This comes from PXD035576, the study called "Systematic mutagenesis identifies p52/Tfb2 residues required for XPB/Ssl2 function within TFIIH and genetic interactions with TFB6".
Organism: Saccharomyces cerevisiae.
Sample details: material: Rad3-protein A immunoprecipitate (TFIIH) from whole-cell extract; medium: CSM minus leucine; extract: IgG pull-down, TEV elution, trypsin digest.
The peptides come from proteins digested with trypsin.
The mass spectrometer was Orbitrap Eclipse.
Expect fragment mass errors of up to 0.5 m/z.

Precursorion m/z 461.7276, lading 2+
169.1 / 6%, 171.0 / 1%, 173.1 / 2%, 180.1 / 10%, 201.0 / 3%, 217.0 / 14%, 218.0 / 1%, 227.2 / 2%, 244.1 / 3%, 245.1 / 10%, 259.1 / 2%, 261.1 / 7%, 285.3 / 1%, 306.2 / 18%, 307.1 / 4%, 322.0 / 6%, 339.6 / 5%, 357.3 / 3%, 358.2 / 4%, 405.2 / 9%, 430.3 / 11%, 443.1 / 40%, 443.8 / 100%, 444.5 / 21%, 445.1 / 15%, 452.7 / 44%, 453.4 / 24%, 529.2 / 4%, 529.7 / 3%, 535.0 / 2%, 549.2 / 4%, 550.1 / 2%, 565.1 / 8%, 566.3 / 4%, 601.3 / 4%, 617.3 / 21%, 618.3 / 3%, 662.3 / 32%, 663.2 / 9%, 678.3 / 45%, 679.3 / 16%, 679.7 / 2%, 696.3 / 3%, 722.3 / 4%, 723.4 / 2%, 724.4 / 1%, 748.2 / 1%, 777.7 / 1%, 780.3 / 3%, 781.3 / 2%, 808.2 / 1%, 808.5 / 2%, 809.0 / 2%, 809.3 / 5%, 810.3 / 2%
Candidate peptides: {"IMLQDM[+15.9949]R": 0.95}
Formula: C37H67N11O12S2
Theoretical neutral mass: 921.4412 Da
Backbone bonds with an ion: 4 of 6
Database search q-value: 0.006
Species: Saccharomyces cerevisiae
Residues the ladder does not order: Q4-D5, M6-R7
Fragment assignments:
169.1 / 6% "?", 171.0 / 1% "?", 173.1 / 2% "?", 180.1 / 10% "?", 201.0 / 3% "?", 217.0 / 14% "a2", 218.0 / 1% "?", 227.2 / 2% "?", 244.1 / 3% "?", 245.1 / 10% "b2", 259.1 / 2% "?", 261.1 / 7% "?", 285.3 / 1% "?", 306.2 / 18% "?", 307.1 / 4% "?", 322.0 / 6% "y2", 339.6 / 5% "y5^2", 357.3 / 3% "?", 358.2 / 4% "b3", 405.2 / 9% "y6^2", 430.3 / 11% "?", 443.1 / 40% "?", 443.8 / 100% "?", 444.5 / 21% "?", 445.1 / 15% "?", 452.7 / 44% "prec-H2O^2", 453.4 / 24% "?", 529.2 / 4% "?", 529.7 / 3% "?", 535.0 / 2% "?", 549.2 / 4% "?", 550.1 / 2% "?", 565.1 / 8% "y4", 566.3 / 4% "?", 601.3 / 4% "b5", 617.3 / 21% "?", 618.3 / 3% "?", 662.3 / 32% "?", 663.2 / 9% "?", 678.3 / 45% "y5", 679.3 / 16% "y5 13C", 679.7 / 2% "?", 696.3 / 3% "?", 722.3 / 4% "?", 723.4 / 2% "?", 724.4 / 1% "?", 748.2 / 1% "?", 777.7 / 1% "?", 780.3 / 3% "?", 781.3 / 2% "?", 808.2 / 1% "?", 808.5 / 2% "?", 809.0 / 2% "?", 809.3 / 5% "y6", 810.3 / 2% "y6 13C"